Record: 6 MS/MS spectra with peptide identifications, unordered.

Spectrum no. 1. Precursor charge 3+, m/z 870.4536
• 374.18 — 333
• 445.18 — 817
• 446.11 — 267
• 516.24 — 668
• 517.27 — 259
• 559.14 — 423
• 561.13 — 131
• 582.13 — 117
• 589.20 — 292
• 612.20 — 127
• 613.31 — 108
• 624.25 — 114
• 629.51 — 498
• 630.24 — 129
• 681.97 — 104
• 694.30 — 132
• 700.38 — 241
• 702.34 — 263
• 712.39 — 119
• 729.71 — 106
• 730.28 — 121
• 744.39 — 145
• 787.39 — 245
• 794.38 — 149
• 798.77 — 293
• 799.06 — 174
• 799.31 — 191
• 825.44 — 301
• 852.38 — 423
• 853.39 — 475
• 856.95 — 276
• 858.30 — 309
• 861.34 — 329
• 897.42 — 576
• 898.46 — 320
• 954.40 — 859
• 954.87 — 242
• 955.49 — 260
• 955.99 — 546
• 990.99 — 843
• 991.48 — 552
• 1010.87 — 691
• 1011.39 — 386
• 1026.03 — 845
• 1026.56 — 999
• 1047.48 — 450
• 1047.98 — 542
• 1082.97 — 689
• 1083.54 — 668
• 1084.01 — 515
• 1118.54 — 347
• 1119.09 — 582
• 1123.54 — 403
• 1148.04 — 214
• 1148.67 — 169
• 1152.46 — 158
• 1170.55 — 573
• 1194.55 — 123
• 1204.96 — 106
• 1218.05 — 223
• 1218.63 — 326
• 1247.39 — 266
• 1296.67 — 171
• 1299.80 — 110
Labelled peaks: 374.18 (y3 +QAR); 445.18 (y4 +A); 516.24 (y5 +A); 700.38 (y7 +AL); 1170.55 (y11); 744.39 (y15²⁺); 856.95 (y17²⁺ +LI); 1026.56 (y21²⁺); 1119.09 (y23²⁺ +GE); 1148.04 (y24²⁺ +G); 559.14 (b6); 897.42 (b10); 1123.54 (b12 +LI); 1194.55 (b13 +A); 990.99 (b21²⁺); 1047.98 (b22²⁺ +L); 1082.97 (b23²⁺ +A); 1118.54 (b24²⁺ +A); 1218.05 (b26²⁺ +QA); 1296.67 (y13-H2O); 825.44 (b18-H2O²⁺); 629.51 (y6 or y12²⁺); 446.11 (y4 M+1); 517.27 (y5 M+1); 898.46 (b10 M+1)
Interpretation: DAEGGEPAGILIATGSEVELALAAQAR (0.99)
Theoretical neutral mass: 2608.3344 Da | Bonds covered: 13 of 26 | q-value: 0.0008 | Residues the ladder does not order: D1-E3, G5-E6, P7-I10, T14-S16, E17-L20, Q25-A26

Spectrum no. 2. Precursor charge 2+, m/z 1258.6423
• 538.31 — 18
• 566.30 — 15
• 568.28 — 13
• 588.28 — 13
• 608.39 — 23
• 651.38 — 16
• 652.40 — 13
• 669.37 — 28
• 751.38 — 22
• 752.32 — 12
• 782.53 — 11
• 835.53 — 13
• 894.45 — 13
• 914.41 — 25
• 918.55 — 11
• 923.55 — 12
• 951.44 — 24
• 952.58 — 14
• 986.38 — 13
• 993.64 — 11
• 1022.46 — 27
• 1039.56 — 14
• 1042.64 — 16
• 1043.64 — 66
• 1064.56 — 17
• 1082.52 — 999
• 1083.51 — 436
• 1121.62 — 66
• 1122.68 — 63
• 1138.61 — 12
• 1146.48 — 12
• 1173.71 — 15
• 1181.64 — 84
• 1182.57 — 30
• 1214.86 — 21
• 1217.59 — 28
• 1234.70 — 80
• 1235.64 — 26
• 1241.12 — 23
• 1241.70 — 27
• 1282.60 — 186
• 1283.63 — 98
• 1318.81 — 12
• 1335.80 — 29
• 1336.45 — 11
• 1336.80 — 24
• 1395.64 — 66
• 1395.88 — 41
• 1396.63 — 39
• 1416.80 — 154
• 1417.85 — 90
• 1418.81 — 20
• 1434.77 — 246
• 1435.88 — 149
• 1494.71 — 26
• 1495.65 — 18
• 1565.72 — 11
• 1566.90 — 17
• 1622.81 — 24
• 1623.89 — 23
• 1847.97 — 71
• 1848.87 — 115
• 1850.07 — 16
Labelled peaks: 751.38 (y6); 914.41 (y7 +Y); 1082.52 (y9 +PA); 1181.64 (y10 +V); 1282.60 (y11 +T); 1395.64 (y12 +I); 1494.71 (y13 +V); 1622.81 (y15 +GA); 1847.97 (y17 +PQ); 669.37 (b8); 951.44 (b11 +PQG); 1022.46 (b12 +A); 1121.62 (b13 +V); 1234.70 (b14 +I); 1335.80 (b15 +T); 1434.77 (b16 +V); 651.38 (b8-H2O); 1217.59 (b14-NH3); 1416.80 (b16-H2O); 752.32 (y6 M+1); 952.58 (b11 M+1); 1083.51 (y9 M+1); 1182.57 (y10 M+1); 1235.64 (b14 M+1); 1283.63 (y11 M+1); 1417.85 (b16-H2O M+1); 1435.88 (b16 M+1); 1495.65 (y13 M+1); 1623.89 (y15 M+1)
Interpretation: AVAALGGEPQGAVITVPAYFDDAQR (0.90)
Theoretical neutral mass: 2515.2707 Da | Bonds covered: 10 of 24 | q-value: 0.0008 | Residues the ladder does not order: A1-E8, P9-Q10, P17-A18, F20-R25

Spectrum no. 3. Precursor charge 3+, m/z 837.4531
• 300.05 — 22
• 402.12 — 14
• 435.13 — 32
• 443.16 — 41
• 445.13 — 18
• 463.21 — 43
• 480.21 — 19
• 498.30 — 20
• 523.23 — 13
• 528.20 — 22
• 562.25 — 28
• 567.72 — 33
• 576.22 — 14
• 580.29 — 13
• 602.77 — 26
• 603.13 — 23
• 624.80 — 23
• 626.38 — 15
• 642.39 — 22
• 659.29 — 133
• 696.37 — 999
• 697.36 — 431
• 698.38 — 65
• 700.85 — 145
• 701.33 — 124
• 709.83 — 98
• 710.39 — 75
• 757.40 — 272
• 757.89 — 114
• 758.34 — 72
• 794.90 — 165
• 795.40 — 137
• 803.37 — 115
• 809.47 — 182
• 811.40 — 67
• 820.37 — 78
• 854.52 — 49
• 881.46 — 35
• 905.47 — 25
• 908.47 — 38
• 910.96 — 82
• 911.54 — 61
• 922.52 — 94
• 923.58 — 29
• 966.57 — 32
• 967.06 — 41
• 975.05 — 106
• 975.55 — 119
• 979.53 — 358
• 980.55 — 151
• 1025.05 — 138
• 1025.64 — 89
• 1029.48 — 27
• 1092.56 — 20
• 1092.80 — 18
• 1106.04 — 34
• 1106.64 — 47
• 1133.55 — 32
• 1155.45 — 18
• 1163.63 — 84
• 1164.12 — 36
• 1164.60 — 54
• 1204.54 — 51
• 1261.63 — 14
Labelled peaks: 443.16 (y3 +MHR); 696.37 (y6 +PGV); 809.47 (y7 +I); 922.52 (y8 +L); 979.53 (y9 +G); 1092.56 (y10 +L); 854.52 (y17²⁺); 910.96 (y18²⁺ +L); 975.55 (y19²⁺ +Q); 1025.05 (y20²⁺ +V); 1106.04 (y21²⁺ +Y); 1163.63 (y22²⁺ +D); 463.21 (b4); 562.25 (b5 +V); 803.37 (b7 +QL); 1133.55 (b11); 1204.54 (b12 +A); 602.77 (b12²⁺); 659.29 (b13²⁺ +I); 709.83 (b14²⁺ +T); 794.90 (b16²⁺ +LG); 905.47 (y8-NH3); 700.85 (b14-H2O²⁺); 757.40 (b15-H2O²⁺); 1025.64 (b21-H2O²⁺); 697.36 (y6 M+1); 923.58 (y8 M+1); 980.55 (y9 M+1)
Interpretation: SPDYVQLSTAAAITLGLIPGVMHR (0.99)
Theoretical neutral mass: 2509.3363 Da | Bonds covered: 15 of 23 | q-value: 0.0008 | Residues the ladder does not order: S1-P2, S8-A11, P19-V21, M22-R24

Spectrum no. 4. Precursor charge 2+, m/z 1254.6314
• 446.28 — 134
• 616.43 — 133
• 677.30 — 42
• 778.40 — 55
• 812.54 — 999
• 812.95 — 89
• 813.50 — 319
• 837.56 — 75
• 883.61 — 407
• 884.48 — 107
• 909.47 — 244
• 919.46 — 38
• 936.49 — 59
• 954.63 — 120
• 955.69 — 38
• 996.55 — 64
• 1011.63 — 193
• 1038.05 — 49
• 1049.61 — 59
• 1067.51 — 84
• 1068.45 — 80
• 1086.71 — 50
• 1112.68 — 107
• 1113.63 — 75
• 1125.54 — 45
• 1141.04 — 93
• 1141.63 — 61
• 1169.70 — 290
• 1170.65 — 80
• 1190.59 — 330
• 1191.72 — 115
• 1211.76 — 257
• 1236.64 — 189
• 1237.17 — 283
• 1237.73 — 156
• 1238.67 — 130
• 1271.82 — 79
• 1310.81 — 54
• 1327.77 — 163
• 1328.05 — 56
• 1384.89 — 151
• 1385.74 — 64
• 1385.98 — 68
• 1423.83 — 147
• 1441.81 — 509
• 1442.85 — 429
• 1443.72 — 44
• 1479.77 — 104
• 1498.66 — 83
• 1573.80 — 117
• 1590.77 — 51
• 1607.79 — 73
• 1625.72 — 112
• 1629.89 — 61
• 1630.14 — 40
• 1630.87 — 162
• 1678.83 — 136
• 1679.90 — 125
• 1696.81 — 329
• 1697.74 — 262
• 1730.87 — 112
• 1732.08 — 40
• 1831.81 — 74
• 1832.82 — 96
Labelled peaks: 446.28 (y4); 616.43 (y6 +VA); 812.54 (y8 +PV); 883.61 (y9 +A); 954.63 (y10 +A); 1011.63 (y11 +G); 1112.68 (y12 +T); 1169.70 (y13 +G); 1327.77 (y15 +GT); 1384.89 (y16 +G); 1441.81 (y17 +G); 1629.89 (y19 +GM); 1730.87 (y20 +T); 677.30 (b6); 778.40 (b7 +T); 936.49 (b9 +TG); 1067.51 (b10 +M); 1625.72 (b18); 1696.81 (b19 +A); 1310.81 (y15-NH3); 1423.83 (y17-H2O); 919.46 (b9-NH3); 1049.61 (b10-H2O); 1479.77 (b16-H2O); 1607.79 (b18-H2O); 1678.83 (b19-H2O); 884.48 (y9 M+1); 955.69 (y10 M+1); 1113.63 (y12 M+1); 1170.65 (y13 M+1); 1385.74 (y16 M+1); 1442.85 (y17 M+1); 1679.90 (b19-H2O M+1); 1697.74 (b19 M+1)
Interpretation: ADMVFITTGMGGGTGTGAAPVVASIAR (0.99)
Theoretical neutral mass: 2507.2512 Da | Bonds covered: 15 of 26 | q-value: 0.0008 | Residues the ladder does not order: A1-I6, G13-T14, P20-V21, V22-A23, S24-R27

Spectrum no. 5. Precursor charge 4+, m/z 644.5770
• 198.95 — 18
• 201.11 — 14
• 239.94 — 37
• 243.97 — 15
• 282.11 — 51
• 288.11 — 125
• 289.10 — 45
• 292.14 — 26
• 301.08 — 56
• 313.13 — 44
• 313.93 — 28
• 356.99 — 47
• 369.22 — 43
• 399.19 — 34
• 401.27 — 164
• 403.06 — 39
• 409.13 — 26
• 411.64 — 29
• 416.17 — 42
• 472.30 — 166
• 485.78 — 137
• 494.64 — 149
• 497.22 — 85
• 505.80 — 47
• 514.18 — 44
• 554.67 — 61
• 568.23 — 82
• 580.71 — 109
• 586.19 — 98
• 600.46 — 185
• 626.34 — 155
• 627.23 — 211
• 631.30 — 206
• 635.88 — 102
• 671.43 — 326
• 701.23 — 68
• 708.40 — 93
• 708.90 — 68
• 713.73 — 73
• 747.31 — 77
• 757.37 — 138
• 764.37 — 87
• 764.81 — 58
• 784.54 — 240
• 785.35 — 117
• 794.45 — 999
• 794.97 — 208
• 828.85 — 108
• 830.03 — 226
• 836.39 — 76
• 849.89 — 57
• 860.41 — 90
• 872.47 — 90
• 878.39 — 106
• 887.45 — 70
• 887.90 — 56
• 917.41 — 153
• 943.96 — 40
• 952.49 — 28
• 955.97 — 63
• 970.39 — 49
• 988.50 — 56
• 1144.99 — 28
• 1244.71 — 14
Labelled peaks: 288.11 (y2 +IR); 401.27 (y3 +I); 472.30 (y4 +A); 600.46 (y5 +Q); 671.43 (y6 +A); 784.54 (y7 +L); 708.40 (y14²⁺); 794.45 (y16²⁺ +GD); 830.03 (y17²⁺ +A); 586.19 (b6); 917.41 (b9 +SDE); 580.71 (b12²⁺ +AGD); 282.11 (b3-H2O); 369.22 (b4-H2O); 497.22 (b5-H2O); 568.23 (b6-H2O); 970.39 (b10-H2O); 887.45 (b19-H2O²⁺); 201.11 (a2); 757.37 (y15-NH3²⁺ or y15-H2O²⁺); 785.35 (y7 M+1)
Interpretation: EVASQASDEAGDGTTTATVLAQAIIR (0.90)
Theoretical neutral mass: 2574.2773 Da | Bonds covered: 10 of 25 | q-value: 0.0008 | Residues the ladder does not order: E1-A6, S7-E9, G11-D12, G13-V19, I25-R26

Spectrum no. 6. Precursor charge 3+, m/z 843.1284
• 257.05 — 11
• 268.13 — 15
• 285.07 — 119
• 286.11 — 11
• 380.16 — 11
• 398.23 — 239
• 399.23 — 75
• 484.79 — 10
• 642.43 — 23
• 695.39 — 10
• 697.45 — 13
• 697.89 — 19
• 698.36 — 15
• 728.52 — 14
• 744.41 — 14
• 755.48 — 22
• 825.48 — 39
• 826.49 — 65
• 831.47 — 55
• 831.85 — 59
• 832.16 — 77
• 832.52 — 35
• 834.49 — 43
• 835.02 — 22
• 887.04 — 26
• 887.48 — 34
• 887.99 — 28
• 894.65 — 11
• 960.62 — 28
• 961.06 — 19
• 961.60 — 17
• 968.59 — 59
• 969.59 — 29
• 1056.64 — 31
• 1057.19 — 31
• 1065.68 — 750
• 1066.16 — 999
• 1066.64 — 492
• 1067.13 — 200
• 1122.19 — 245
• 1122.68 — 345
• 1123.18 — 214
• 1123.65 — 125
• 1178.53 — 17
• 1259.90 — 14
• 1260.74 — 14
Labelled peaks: 642.43 (y5); 968.59 (y8 +PQT); 887.48 (y16²⁺); 960.62 (y17²⁺ +F); 1065.68 (y19²⁺ +PL); 1122.19 (y20²⁺ +L); 285.07 (b2 +FH); 398.23 (b3 +L); 755.48 (b6 +PLF); 834.49 (b7-H2O); 969.59 (y8 M+1)
Interpretation: FHLPLFPTTTIGSFPQTPEIRK (0.90)
Theoretical neutral mass: 2526.3635 Da | Bonds covered: 6 of 21 | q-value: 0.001 | Residues the ladder does not order: F1-H2, P4-L5, P7-F14, P15-T17, P18-K22

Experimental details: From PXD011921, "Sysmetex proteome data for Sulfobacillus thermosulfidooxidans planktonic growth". Part of a biomining project studying planktonic and biofilm cells of acidophilic bacteria during bioleaching of chalcopyrite, with single and mixed species cultures and different inoculation orders. This dataset covers the proteome of planktonic Sulfobacillus thermosulfidooxidans cells. The protease used was trypsin. The peptides were measured on LTQ Orbitrap Elite. MS2 resolution: low (0.5 m/z tolerance).